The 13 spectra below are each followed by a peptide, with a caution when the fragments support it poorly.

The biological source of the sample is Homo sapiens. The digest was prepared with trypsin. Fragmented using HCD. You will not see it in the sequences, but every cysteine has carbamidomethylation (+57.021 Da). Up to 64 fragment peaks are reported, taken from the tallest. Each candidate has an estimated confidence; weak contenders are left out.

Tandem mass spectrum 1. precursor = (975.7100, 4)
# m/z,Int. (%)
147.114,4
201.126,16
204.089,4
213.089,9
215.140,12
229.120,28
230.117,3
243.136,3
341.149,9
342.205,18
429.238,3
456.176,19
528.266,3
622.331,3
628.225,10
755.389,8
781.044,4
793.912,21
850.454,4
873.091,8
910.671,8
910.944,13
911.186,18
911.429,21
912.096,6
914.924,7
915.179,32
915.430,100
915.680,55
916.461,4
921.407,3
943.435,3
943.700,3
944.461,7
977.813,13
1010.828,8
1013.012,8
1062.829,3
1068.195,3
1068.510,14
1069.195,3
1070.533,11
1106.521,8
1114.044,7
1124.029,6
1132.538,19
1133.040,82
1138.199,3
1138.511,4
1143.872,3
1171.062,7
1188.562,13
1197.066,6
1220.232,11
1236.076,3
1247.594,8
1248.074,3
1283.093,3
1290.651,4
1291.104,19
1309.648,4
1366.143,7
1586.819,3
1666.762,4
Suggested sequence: ELPDQDGDVTVNFENSN[+0.9840]GHMIPIGEESTREENVVK
Match probability: 90%
Also possible: none
Modifications: deamidation on N17
Mass error: +7.8 ppm
Matched intensity: 44%
Cleavages seen: 14 of 34
From protein: Phosphatase and actin regulator 2 (PHACTR2, O75167)
Order not shown by the fragments: E1-L2, P3-Q5, D6-D8, T10-V11, F13-E14, G18-M20, P22-G24, E25-V34
Ions assigned: 147.114 is y1+ | 215.140 is a2+ | 243.136 is b2+ | 781.044 is y21+++ | 793.912 is y14++ | 850.454 is y15++ | 873.091 is y23+++ | 915.179 is y33++++ | 915.430 is y33++++ isotope | 915.680 is y33++++ 2nd isotope | 977.813 is y26+++ | 1010.828 is y27+++ | 1013.012 is y18++ | 1070.533 is y19++ | 1106.521 is y30+++ | 1114.044 is y20++ | 1171.062 is y21++ | 1291.104 is b24++ | 1366.143 is y24++ | 1586.819 is y14+

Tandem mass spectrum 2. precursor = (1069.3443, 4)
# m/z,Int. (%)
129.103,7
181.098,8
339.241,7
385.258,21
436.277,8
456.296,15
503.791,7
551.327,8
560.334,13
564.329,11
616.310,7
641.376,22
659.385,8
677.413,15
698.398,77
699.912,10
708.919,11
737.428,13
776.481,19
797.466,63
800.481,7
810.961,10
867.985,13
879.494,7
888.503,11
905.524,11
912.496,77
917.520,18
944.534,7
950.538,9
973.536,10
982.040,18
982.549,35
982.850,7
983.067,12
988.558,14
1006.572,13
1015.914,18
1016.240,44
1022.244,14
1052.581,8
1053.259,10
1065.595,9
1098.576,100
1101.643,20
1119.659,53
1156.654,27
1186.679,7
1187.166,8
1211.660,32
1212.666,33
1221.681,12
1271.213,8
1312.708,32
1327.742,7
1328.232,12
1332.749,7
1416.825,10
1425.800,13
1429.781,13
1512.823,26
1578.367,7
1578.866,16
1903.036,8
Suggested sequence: LKGHQLVETLPTVGFNVEPLKAPGHVSLTLWDVGGQAPLR
Match probability: 99%
Also possible: none
Modifications: none
Mass error: +2.5 ppm
Matched intensity: 84%
Cleavages seen: 26 of 39
From protein: ADP-ribosylation factor-like protein 11 (ARL11, Q969Q4)
Order not shown by the fragments: L1-Q5, P11-T12, P19-A22, P23-H25, G35-Q36, P38-R40
Ions assigned: 339.241 is int PLK | 385.258 is y3+ | 456.296 is y4+ | 503.791 is b9++ | 551.327 is b10-H2O++ | 560.334 is b10++ | 564.329 is b5+ | 616.310 is int PTVGFN | 641.376 is y6+ | 659.385 is b12++ | 677.413 is b6+ | 698.398 is y7+ | 699.912 is b13-H2O++ | 708.919 is b13++ | 737.428 is b14++ | 776.481 is b7+ | 797.466 is y8+ | 810.961 is b15++ | 867.985 is b16++ | 888.503 is b25+++ | 905.524 is b8+ | 912.496 is y9+ | 917.520 is b17++ | 950.538 is b27+++ | 973.536 is b18-NH3++ | 982.040 is b18++ | 982.549 is b18++ isotope | 988.558 is b9-H2O+ | 1006.572 is b9+ | 1052.581 is y30+++ | 1098.576 is y10+ | 1101.643 is b10-H2O+ | 1119.659 is b10+ | 1156.654 is y22++ | 1186.679 is b22++ | 1211.660 is y11+ | 1212.666 is y23-NH3++ | 1312.708 is y12+ | 1327.742 is y25++ | 1328.232 is y25++ isotope | 1416.825 is b13+ | 1425.800 is y13+ | 1429.781 is y27++ | 1512.823 is y14+ | 1578.367 is y30++ | 1578.866 is y30++ isotope | 1903.036 is y18+

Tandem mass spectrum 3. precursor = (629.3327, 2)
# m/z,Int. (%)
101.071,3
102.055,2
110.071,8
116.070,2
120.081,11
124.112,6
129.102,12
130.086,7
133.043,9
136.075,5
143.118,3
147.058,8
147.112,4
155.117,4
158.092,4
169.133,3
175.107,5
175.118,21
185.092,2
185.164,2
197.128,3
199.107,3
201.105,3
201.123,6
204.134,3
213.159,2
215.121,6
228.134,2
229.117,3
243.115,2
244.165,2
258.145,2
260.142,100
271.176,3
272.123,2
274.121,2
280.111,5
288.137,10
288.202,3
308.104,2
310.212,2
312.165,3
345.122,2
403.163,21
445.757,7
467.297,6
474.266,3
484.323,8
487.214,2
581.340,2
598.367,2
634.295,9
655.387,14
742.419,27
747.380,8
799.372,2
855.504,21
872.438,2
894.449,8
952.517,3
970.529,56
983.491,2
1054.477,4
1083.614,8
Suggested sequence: [+43.0058]-MIDLSGNPVLR
Match probability: 99%
Also possible: none
Modifications: carbamylation on the N-terminus
Mass error: -3.1 ppm
Matched intensity: 67%
Cleavages seen: 9 of 10
From protein: CDP-diacylglycerol--inositol 3-phosphatidyltransferase (CDIPT, O14735)
Order not shown by the fragments: P8-V9
Ions assigned: 147.058 is a1+ | 158.092 is y1-NH3+ | 169.133 is int PV-CO | 175.118 is y1+ | 185.164 is int VL-CO | 197.128 is int PV | 201.123 is int LS | 213.159 is int VL | 229.117 is int ID | 258.145 is int LSG | 260.142 is a2+ | 271.176 is y2-NH3+ | 288.137 is b2+ | 288.202 is y2+ | 310.212 is int PVL | 403.163 is b3+ | 467.297 is y4-NH3+ | 484.323 is y4+ | 581.340 is y5-NH3+ | 598.367 is y5+ | 655.387 is y6+ | 742.419 is y7+ | 855.504 is y8+ | 952.517 is y9-H2O+ | 970.529 is y9+ | 1083.614 is y10+

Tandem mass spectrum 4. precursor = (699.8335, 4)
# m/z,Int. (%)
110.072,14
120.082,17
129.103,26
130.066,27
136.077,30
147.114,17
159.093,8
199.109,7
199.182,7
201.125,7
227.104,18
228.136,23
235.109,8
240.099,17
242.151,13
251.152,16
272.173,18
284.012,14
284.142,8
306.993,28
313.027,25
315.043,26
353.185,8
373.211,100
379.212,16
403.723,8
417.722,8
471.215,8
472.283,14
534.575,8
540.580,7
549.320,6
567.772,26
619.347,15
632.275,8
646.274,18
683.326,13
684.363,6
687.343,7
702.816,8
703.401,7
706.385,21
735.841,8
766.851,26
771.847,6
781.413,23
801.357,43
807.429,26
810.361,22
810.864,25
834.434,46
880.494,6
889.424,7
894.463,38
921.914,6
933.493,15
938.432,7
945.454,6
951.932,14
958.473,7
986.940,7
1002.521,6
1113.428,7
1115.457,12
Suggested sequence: MSSEMHSLHNHLQSPWSTSFVPEK
Match probability: 90%
Also possible: none
Modifications: none
Mass error: +9.0 ppm
Matched intensity: 56%
Cleavages seen: 11 of 23
From protein: ORC ubiquitin ligase 1 (OBI1, Q5W0B1)
Order not shown by the fragments: M1-H11, P15-W16, P22-E23
Ions assigned: 110.072 is immonium H | 120.082 is immonium F | 129.103 is y1-H2O+ | 130.066 is y2-NH3++ | 147.114 is y1+ | 159.093 is immonium W | 199.109 is int PE-CO | 201.125 is int SL | 227.104 is int PE | 235.109 is int SF | 242.151 is int LQ | 251.152 is int LH | 284.142 is int PW | 373.211 is y3+ | 379.212 is int HLQ | 472.283 is y4+ | 540.580 is b14+++ | 619.347 is y5+ | 646.274 is b11++ | 702.816 is b12++ | 706.385 is y6+ | 766.851 is b13++ | 801.357 is b14-H2O++ | 807.429 is y7+ | 810.361 is b14++ | 810.864 is b14++ isotope | 894.463 is y8+ | 951.932 is b16++ | 986.940 is b17-NH3++

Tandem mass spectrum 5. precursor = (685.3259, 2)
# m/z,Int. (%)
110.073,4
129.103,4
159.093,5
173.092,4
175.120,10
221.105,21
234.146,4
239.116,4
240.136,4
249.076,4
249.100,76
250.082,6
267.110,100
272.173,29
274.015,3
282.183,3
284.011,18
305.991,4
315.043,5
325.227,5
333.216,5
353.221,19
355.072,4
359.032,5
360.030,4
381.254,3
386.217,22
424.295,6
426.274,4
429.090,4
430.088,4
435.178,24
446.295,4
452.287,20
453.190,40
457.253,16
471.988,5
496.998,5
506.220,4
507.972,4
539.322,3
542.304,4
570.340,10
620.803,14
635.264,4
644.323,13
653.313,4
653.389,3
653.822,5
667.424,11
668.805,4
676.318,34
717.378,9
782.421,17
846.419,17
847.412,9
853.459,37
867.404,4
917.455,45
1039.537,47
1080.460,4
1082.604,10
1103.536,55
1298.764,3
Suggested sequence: EHWAEM[+15.9949]LANPR
Match probability: 99%
Also possible: none
Modifications: oxidation on M6
Mass error: +9.3 ppm
Matched intensity: 71%
Cleavages seen: 10 of 10
From protein: Synaptotagmin-3 (SYT3, Q9BQG1)
Order not shown by the fragments: none
Ions assigned: 110.073 is immonium H | 159.093 is immonium W | 175.120 is y1+ | 239.116 is a2+ | 249.100 is b2-H2O+ | 267.110 is b2+ | 272.173 is y2+ | 386.217 is y3+ | 435.178 is b3-H2O+ | 453.190 is b3+ | 457.253 is y4+ | 506.220 is b4-H2O+ | 570.340 is y5+ | 620.803 is y10++ | 635.264 is b5-H2O+ | 676.318 is p-H2O++ | 717.378 is y6+ | 782.421 is y7-CH4SO+ | 846.419 is y7+ | 853.459 is y8-CH4SO+ | 917.455 is y8+ | 1039.537 is y9-CH4SO+ | 1080.460 is b9-H2O+ | 1103.536 is y9+

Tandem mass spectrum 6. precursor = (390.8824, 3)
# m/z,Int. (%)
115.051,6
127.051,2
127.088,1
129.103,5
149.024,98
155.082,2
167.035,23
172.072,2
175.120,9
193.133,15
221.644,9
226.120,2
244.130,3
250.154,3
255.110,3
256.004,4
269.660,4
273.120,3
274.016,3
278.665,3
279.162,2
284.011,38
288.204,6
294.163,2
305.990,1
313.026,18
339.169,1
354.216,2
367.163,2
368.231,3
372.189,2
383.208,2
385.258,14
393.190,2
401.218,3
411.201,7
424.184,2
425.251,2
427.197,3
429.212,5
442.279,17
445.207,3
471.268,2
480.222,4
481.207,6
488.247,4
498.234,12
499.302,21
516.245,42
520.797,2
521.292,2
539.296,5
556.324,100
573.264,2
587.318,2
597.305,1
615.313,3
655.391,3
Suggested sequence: DKGGSAVGGGPLR
Match probability: 99%
Also possible: none
Modifications: none
Mass error: +8.6 ppm
Matched intensity: 55%
Cleavages seen: 9 of 12
From protein: Synaptotagmin-3 (SYT3, Q9BQG1)
Order not shown by the fragments: D1-K2, G3-S5
Ions assigned: 115.051 is int GG | 127.088 is int GP-CO | 155.082 is int GP | 172.072 is int GGG | 175.120 is y1+ | 193.133 is y3++ | 221.644 is y4++ | 226.120 is b2-H2O+ | 244.130 is b2+ | 250.154 is y5++ | 273.120 is int GGSA | 278.665 is y6++ | 288.204 is y2+ | 368.231 is y3-NH3+ | 385.258 is y3+ | 425.251 is y4-NH3+ | 427.197 is b5-H2O+ | 442.279 is y4+ | 445.207 is b5+ | 488.247 is a6+ | 498.234 is b6-H2O+ | 499.302 is y5+ | 516.245 is b6+ | 539.296 is y6-NH3+ | 556.324 is y6+ | 587.318 is a7+ | 597.305 is b7-H2O+ | 615.313 is b7+ | 655.391 is y7+

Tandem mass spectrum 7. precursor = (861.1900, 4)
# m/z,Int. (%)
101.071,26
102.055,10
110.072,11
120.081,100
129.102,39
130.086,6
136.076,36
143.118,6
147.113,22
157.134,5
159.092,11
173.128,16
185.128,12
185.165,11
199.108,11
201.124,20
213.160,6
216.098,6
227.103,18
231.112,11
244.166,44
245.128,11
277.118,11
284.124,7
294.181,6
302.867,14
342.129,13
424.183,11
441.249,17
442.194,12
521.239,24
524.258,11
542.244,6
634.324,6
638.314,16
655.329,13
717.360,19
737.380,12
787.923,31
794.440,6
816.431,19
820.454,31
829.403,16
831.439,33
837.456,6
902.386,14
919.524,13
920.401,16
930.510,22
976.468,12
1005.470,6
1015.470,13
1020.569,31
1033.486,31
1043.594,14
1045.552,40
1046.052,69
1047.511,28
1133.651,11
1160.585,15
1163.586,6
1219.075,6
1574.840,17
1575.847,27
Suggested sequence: YSQPEDSLIPFFEITVPESQLTVSQFTLPK selected as M+1
Match probability: 90%
Also possible: none
Modifications: none
Matched intensity: 53%
Cleavages seen: 10 of 29
From protein: Apolipoprotein B-100 (APOB, P04114)
Order not shown by the fragments: Y1-L8, P10-T15, P17-Q20, S24-L28
Ions assigned: 101.071 is immonium Q | 102.055 is immonium E | 120.081 is immonium F | 129.102 is y1-H2O+ | 130.086 is y1-NH3+ | 136.076 is immonium Y | 147.113 is y1+ | 244.166 is y2+ | 294.181 is y5-H2O++ | 342.129 is int PED | 424.183 is int FFE | 442.194 is int SQPE | 521.239 is int PFFE | 542.244 is int PEDSL | 634.324 is int PFFEI | 655.329 is int PEDSLI | 787.923 is y14++ | 820.454 is y7+ | 837.456 is y15++ | 902.386 is b8-H2O+ | 919.524 is y8+ | 920.401 is b8+ | 1015.470 is b9-H2O+ | 1020.569 is y9+ | 1033.486 is b9+ | 1133.651 is y10+ | 1574.840 is y14+ | 1575.847 is y14+ isotope

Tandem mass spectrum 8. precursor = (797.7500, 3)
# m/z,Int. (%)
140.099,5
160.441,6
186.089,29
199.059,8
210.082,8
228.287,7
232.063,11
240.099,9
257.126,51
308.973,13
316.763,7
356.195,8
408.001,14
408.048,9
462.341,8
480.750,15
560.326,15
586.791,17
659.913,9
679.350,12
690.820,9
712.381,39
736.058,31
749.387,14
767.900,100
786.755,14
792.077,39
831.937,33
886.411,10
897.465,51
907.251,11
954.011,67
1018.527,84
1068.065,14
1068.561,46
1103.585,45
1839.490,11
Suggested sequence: GQAVELMKPHKPDREDEKQR
Match probability: 99%
Also possible: none
Modifications: none
Mass error: +6.6 ppm
Matched intensity: 74%
Cleavages seen: 10 of 19
From protein: Protein phosphatase 1E (PPM1E, Q8WY54)
Order not shown by the fragments: G1-Q2, P9-K11, P12-D13, R14-D16, E17-R20
Ions assigned: 186.089 is b2+ | 240.099 is b3-NH3+ | 257.126 is b3+ | 356.195 is b4+ | 480.750 is y7++ | 560.326 is y4+ | 586.791 is y9++ | 712.381 is y17+++ | 736.058 is y18+++ | 767.900 is y12++ | 792.077 is p-NH3+++ | 831.937 is y13++ | 897.465 is y14++ | 954.011 is y15++ | 1018.527 is y16++ | 1068.065 is y17++ | 1103.585 is y18++

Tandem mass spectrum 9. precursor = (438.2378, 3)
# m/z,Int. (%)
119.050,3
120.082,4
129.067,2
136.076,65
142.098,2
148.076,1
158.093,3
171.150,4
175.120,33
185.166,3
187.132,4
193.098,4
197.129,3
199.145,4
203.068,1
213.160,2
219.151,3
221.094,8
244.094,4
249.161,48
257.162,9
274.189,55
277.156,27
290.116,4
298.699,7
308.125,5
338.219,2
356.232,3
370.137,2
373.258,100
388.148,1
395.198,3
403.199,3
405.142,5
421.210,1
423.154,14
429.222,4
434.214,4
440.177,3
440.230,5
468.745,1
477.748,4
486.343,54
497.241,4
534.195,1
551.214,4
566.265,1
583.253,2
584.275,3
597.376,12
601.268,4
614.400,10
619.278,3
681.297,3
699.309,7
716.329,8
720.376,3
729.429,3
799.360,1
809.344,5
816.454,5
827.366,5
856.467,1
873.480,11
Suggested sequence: YLYGSDQLVVR
Match probability: 99%
Also possible: none
Modifications: none
Mass error: +7.1 ppm
Matched intensity: 86%
Cleavages seen: 9 of 10
From protein: Synaptotagmin-3 (SYT3, Q9BQG1)
Order not shown by the fragments: Y1-L2
Ions assigned: 136.076 is immonium Y | 158.093 is y1-NH3+ | 171.150 is int VV-CO | 175.120 is y1+ | 185.166 is int LV-CO | 187.132 is y3++ | 193.098 is int YG-CO | 199.145 is int VV | 203.068 is int SD | 213.160 is int LV | 221.094 is int YG | 244.094 is int DQ | 249.161 is a2+ | 257.162 is y2-NH3+ | 274.189 is y2+ | 277.156 is b2+ | 290.116 is int YGS-H2O | 308.125 is int YGS | 356.232 is y3-NH3+ | 373.258 is y3+ | 388.148 is int GSDQ | 421.210 is int LYGS | 423.154 is int YGSD | 486.343 is y4+ | 497.241 is b4+ | 566.265 is b5-H2O+ | 584.275 is b5+ | 597.376 is y5-NH3+ | 614.400 is y5+ | 681.297 is b6-H2O+ | 699.309 is b6+ | 729.429 is y6+ | 809.344 is b7-H2O+ | 816.454 is y7+ | 827.366 is b7+ | 873.480 is y8+

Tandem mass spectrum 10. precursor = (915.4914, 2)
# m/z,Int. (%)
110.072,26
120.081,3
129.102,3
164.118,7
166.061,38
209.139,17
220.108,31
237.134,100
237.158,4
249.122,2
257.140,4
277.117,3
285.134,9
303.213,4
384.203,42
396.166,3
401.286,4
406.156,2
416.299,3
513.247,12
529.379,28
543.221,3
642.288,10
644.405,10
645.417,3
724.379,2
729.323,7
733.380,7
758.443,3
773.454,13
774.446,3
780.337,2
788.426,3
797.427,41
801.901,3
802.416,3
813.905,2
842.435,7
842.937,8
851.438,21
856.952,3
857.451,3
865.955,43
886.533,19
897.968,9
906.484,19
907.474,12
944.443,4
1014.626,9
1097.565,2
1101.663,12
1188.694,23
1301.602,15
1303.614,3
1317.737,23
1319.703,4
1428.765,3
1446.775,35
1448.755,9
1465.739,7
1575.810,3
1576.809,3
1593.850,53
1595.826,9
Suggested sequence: VHFEESSKLEDLLRK
Match probability: 99%
Also possible: none
Modifications: none
Mass error: -0.0 ppm
Matched intensity: 76%
Cleavages seen: 14 of 14
From protein: X-ray repair cross-complementing protein 6 (XRCC6, P12956)
Order not shown by the fragments: none
Ions assigned: 110.072 is immonium H | 120.081 is immonium F | 129.102 is y1-H2O+ | 209.139 is a2+ | 237.134 is b2+ | 249.122 is int FE-CO | 257.140 is int HF-CO | 277.117 is int FE | 285.134 is int HF | 303.213 is y2+ | 384.203 is b3+ | 416.299 is y3+ | 513.247 is b4+ | 529.379 is y4+ | 543.221 is int HFEE | 642.288 is b5+ | 644.405 is y5+ | 729.323 is b6+ | 773.454 is y6+ | 788.426 is y13-H2O++ | 797.427 is y13++ | 842.435 is b14++ | 842.937 is b14++ isotope | 856.952 is y14-H2O++ | 857.451 is y14-NH3++ | 865.955 is y14++ | 886.533 is y7+ | 906.484 is p-H2O++ | 944.443 is b8+ | 1014.626 is y8+ | 1101.663 is y9+ | 1188.694 is y10+ | 1301.602 is b11+ | 1317.737 is y11+ | 1428.765 is y12-H2O+ | 1446.775 is y12+ | 1576.809 is y13-NH3+ | 1593.850 is y13+

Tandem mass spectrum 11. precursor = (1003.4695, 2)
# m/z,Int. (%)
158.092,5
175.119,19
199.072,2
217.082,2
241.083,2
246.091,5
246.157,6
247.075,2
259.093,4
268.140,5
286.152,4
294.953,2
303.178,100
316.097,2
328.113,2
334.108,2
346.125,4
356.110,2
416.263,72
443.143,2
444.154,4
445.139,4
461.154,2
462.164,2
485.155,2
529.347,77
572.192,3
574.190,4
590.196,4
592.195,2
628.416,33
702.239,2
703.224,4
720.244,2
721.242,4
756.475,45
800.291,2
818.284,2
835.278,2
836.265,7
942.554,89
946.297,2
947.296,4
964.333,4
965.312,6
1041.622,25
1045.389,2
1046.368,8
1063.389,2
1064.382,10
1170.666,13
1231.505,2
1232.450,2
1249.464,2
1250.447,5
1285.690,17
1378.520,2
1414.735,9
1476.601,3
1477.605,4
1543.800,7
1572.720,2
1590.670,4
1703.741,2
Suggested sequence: MN[+0.9840]SEEEDEVWQVIIGAR
Match probability: 99%
Also possible: none
Modifications: deamidation on N2
Mass error: +7.3 ppm
Matched intensity: 90%
Cleavages seen: 14 of 16
From protein: Diablo IAP-binding mitochondrial protein (DIABLO, Q9NR28)
Order not shown by the fragments: M1-N2
Ions assigned: 158.092 is y1-NH3+ | 175.119 is y1+ | 199.072 is int SE-H2O | 217.082 is int SE | 241.083 is int EE-H2O | 246.157 is y2+ | 247.075 is b2+ | 259.093 is int EE | 286.152 is y3-NH3+ | 303.178 is y3+ | 316.097 is b3-H2O+ | 328.113 is int SEE-H2O | 334.108 is b3+ | 346.125 is int SEE | 416.263 is y4+ | 445.139 is b4-H2O+ | 461.154 is int N[+0.9840]SEE | 529.347 is y5+ | 574.190 is b5-H2O+ | 592.195 is b5+ | 628.416 is y6+ | 703.224 is b6-H2O+ | 721.242 is b6+ | 756.475 is y7+ | 836.265 is b7+ | 942.554 is y8+ | 947.296 is b8-H2O+ | 965.312 is b8+ | 1041.622 is y9+ | 1046.368 is b9-H2O+ | 1064.382 is b9+ | 1170.666 is y10+ | 1232.450 is b10-H2O+ | 1250.447 is b10+ | 1285.690 is y11+ | 1378.520 is b11+ | 1414.735 is y12+ | 1590.670 is b13+ | 1703.741 is b14+

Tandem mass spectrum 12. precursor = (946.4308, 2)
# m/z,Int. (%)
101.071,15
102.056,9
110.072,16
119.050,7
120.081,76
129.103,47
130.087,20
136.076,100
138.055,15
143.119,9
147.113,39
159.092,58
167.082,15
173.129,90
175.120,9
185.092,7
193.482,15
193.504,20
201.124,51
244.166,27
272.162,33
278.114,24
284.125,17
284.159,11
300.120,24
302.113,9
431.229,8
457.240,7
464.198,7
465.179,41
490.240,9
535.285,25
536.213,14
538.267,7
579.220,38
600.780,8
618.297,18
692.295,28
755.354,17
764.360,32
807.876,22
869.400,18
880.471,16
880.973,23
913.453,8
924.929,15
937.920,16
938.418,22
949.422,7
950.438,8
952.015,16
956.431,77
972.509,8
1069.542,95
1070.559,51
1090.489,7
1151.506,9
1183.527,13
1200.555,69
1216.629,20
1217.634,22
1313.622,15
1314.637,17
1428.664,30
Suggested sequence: [+43.0058]-AYWDIMISNHQNSNR
Match probability: 99%
Also possible: none
Modifications: carbamylation on the N-terminus
Mass error: +2.1 ppm
Matched intensity: 39%
Cleavages seen: 10 of 14
From protein: Serum amyloid A-4 protein (SAA4, P35542)
Order not shown by the fragments: A1-Y2, M6-I7, N12-N14
Ions assigned: 101.071 is immonium Q | 110.072 is immonium H | 136.076 is immonium Y | 159.092 is immonium W | 175.120 is y1+ | 278.114 is b2+ | 464.198 is b3+ | 465.179 is int YWD | 490.240 is y4+ | 579.220 is b4+ | 600.780 is y10++ | 618.297 is y5+ | 755.354 is y6+ | 807.876 is y13++ | 869.400 is y7+ | 937.920 is p-NH3++ | 938.418 is y8-H2O+ | 956.431 is y8+ | 1183.527 is y10-NH3+ | 1200.555 is y10+ | 1428.664 is y12+

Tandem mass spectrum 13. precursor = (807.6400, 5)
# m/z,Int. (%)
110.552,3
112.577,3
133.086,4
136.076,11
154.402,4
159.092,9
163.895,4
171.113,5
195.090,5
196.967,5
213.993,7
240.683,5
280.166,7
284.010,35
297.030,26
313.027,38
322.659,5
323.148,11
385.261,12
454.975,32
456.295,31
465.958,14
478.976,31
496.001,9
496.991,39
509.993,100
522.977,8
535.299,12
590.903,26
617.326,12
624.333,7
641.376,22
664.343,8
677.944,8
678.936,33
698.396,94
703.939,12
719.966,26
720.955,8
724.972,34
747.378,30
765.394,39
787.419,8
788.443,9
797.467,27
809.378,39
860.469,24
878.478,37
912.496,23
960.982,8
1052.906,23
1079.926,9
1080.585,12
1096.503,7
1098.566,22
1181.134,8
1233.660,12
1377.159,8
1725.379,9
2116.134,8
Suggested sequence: GHQLVETLPTVGFN[+0.9840]VEPLKAPGHVSLTLWDVGGQAPLR
Match probability: 65%
Also possible: GHQLVETLPTVGFNVEPLKAPGHVSLTLWDVGGQAPLR selected as M+1, probability 20%
A deamidated peptide is hard to tell from a heavier isotope of the unmodified one.
From protein: ADP-ribosylation factor-like protein 11 (ARL11, Q969Q4)
Ions assigned, assuming the first: 159.092 is immonium W | 195.090 is b2+ | 323.148 is b3+ | 385.261 is y3+ | 456.295 is y4+ | 535.299 is b5+ | 641.376 is y6+ | 664.343 is b6+ | 698.396 is y7+ | 747.378 is b7-H2O+ | 765.394 is b7+ | 797.467 is y8+ | 860.469 is b8-H2O+ | 878.478 is b8+ | 912.496 is y9+ | 1052.906 is y30+++ | 1098.566 is y10+